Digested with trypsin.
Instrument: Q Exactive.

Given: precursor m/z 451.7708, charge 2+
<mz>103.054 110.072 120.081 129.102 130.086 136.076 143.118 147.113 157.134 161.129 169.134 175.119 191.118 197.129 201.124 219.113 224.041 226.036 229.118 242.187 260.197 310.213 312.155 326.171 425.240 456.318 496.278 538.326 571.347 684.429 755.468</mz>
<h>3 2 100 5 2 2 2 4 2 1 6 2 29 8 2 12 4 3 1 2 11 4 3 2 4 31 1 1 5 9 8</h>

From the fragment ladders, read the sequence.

Precursor: m/z 451.7708; charge: 2+; neutral mass: 901.527 Da.

y ions: C-terminus first, starting mass water plus a proton (19.018):
y1 147.113: +128.095 = K
y2 260.197: +113.084 = L/I
y4 456.318: +196.121 = a gap (could be P + V, in either order)
y5 571.347: +115.029 = D
y6 684.429: +113.082 = L/I
y7 755.468: +71.039 = A
From the last y ion up to MH+: 147.07 = F

Combined: FALD(196.121 Da)LK. These steps give only the mass of each gap. I and L are not distinguished.

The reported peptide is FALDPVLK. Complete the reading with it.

Gap 196.121 -> PV (196.121)
Calculated mass 901.527 Da; observed 901.527 Da.

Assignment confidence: 99%
Interpreted peaks: [(120.081, "imm(F)"), (456.318, "y4"), (191.118, "a2"), (219.113, "b2"), (260.197, "y2"), (684.429, "y6"), (197.129, "int PV"), (755.468, "y7"), (169.134, "int PV-CO"), (129.102, "y1-H2O"), (571.347, "y5"), (310.213, "int PVL"), (147.113, "y1"), (425.240, "int LDPV"), (312.155, "int DPV"), (201.124, "int LD-CO"), (130.086, "y1-NH3"), (242.187, "y2-H2O"), (326.171, "int LDP"), (229.118, "int LD")]